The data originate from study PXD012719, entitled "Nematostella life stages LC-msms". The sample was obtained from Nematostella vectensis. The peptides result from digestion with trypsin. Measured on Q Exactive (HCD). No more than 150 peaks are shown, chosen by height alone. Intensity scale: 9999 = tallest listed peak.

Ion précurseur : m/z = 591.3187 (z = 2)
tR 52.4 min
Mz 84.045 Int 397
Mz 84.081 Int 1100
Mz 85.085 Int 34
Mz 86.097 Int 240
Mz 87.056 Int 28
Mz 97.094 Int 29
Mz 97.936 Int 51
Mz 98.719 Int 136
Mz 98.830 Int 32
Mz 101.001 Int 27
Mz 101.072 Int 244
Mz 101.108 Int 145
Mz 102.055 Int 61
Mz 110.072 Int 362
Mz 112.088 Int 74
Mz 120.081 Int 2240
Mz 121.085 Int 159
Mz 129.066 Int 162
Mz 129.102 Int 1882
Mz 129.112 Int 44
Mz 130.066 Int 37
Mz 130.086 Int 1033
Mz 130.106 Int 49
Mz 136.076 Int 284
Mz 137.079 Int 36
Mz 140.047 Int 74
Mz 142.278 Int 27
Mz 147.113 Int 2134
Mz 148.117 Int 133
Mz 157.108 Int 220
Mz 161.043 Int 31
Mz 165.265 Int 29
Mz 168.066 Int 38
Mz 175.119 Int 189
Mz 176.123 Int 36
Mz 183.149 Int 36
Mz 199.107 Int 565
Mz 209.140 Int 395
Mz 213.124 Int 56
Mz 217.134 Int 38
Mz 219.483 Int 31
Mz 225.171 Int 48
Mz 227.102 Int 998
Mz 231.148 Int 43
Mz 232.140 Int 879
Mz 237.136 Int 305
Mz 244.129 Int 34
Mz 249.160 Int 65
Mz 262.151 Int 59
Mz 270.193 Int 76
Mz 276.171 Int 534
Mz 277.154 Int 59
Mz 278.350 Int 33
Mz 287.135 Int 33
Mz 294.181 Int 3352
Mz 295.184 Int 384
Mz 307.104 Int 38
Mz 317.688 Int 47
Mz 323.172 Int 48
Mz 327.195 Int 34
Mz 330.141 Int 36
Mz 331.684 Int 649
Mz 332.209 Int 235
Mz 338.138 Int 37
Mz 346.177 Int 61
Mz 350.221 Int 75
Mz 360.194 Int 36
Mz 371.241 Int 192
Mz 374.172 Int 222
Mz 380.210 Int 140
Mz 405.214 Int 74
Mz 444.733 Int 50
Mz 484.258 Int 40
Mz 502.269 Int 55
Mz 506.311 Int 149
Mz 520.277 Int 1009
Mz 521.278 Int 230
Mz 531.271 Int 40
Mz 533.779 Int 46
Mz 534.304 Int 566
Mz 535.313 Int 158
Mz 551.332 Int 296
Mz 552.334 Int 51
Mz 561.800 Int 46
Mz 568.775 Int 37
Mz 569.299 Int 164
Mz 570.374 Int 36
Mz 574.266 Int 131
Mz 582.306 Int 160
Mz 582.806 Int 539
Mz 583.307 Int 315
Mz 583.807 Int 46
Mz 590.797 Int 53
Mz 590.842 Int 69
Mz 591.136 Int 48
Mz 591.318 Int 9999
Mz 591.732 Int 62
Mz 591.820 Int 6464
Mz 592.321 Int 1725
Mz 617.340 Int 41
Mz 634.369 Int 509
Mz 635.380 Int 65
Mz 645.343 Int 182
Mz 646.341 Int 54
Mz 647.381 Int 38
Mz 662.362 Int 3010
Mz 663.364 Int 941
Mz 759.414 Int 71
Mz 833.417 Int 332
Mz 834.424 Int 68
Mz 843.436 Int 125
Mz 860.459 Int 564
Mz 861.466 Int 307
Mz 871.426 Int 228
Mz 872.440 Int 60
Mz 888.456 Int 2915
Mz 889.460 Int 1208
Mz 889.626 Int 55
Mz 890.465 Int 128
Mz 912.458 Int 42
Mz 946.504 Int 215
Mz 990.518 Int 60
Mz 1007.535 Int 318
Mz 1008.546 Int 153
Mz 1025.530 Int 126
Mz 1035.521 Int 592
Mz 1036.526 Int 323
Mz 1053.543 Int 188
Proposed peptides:
* RITYQPEFK	0.99
Chemical formula: C55H84N14O15
Calculated monoisotopic mass: 1180.6241 Da
Precursor mass error: -1.0 ppm
Intensity explained: 87%
Organism: Nematostella vectensis
Observed mass: 1180.623 Da
Specificity: one end was not made by the enzyme
Explained peaks:
591.318: precursor 2+
591.820: precursor 2+ isotope
294.181: y2
662.362: b5
888.456: b7
120.081: imm. F
147.113: y1
129.102: y1-H2O
592.321: precursor 2+ 2nd isotope
889.460: b7 isotope
84.081: imm. K-NH3
130.086: y1-NH3
520.277: y4
227.102: internal PE
663.364: b5 isotope
331.684: b5 2+
1035.521: b8
534.304: b4
199.107: internal PE-CO
860.459: a7
582.806: precursor-NH3 2+
276.171: y2-H2O
634.369: a5
84.045: imm. E-H2O
295.184: y2 isotope
1036.526: b8 isotope
1007.535: a8
583.307: precursor-NH3 2+ isotope
861.466: a7 isotope
136.076: imm. Y
101.072: imm. Q
86.097: imm. L/I
521.278: y4 isotope
871.426: b7-NH3
374.172: internal PEF
371.241: b3
121.085: imm. F isotope
1008.546: a8 isotope
506.311: a4
101.108: imm. K
380.210: b6 2+
148.117: y1 isotope
890.465: b7 2nd isotope
1025.530: y8
270.193: b2
112.088: imm. R-NH3
405.214: y3-H2O
759.414: b6
102.055: imm. E
277.154: y2-NH3
502.269: y4-H2O
444.733: b7 2+
323.172: b5-NH3 2+
583.807: precursor-NH3 2+ 2nd isotope
129.112: a1
137.079: imm. Y isotope
85.085: imm. K-NH3 isotope